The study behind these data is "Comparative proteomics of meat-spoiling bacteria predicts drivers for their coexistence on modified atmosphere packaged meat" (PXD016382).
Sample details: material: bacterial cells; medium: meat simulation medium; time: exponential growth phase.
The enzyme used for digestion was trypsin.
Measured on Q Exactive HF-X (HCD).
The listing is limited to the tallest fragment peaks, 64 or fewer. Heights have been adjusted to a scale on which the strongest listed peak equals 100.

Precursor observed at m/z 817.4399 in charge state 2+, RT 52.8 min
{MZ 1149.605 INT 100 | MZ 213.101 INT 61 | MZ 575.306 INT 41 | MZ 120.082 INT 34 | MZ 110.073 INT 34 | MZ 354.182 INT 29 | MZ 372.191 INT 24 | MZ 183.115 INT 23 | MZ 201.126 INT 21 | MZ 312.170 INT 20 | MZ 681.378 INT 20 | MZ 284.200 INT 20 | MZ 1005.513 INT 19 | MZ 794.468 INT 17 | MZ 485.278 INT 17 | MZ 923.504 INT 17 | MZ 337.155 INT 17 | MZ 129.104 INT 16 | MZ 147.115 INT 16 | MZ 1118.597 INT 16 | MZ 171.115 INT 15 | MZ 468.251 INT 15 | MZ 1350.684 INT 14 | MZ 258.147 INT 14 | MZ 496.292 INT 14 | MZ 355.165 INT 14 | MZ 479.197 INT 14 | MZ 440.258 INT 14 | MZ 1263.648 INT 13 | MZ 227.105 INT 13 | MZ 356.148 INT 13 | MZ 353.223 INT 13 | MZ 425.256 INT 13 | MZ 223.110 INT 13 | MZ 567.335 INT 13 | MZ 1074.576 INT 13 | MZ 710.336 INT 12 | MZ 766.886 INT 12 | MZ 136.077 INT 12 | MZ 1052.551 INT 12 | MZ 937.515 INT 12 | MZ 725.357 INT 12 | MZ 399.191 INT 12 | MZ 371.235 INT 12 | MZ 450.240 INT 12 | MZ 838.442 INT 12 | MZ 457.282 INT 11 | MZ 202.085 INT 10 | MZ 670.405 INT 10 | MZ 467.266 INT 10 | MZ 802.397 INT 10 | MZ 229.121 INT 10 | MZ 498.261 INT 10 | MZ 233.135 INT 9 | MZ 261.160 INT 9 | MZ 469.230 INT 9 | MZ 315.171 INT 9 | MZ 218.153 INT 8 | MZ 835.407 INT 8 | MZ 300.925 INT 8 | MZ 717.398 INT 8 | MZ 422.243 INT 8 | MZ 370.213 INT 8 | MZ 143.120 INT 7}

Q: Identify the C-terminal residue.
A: Glycine, written G.

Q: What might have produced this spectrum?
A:
- LGISNPEELNAAIVHG - 99%

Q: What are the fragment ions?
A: 213.101 y_2+, 312.170 y_3+, 425.256 y_4+, 496.292 y_5+, 567.335 y_6+, 681.378 y_7+, 794.468 y_8+, 923.504 y_9+, 1052.551 y_10+, 1149.605 y_11+, 575.306 y_11++, 1263.648 y_12+, 1350.684 y_13+, 171.115 b_2+, 284.200 b_3+, 371.235 b_4+, 485.278 b_5+, 353.223 b_4-H2O+, 467.266 b_5-H2O+, 468.251 b_5-NH3+, 143.120 a_2+, 457.282 a_5+, 183.115 internal-IS-H2O, 201.126 internal-IS, 202.085 internal-SN, 227.105 internal-PE, 258.147 internal-GIS, 315.171 internal-ISN, 356.148 internal-PEE, 370.213 internal-LNAA, 372.191 internal-GISN, 110.073 imm. H

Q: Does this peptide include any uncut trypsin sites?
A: Missed sites: 0.

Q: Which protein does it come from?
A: ABC transporter ATP-binding protein (KII88_08365, A0AB35G127, Leuconostoc gelidum), residues 544 to 559 (shared; other genes: 2).

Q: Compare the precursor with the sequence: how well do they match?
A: The m/z should be 817.4308 in theory, so the error is +11.1 ppm.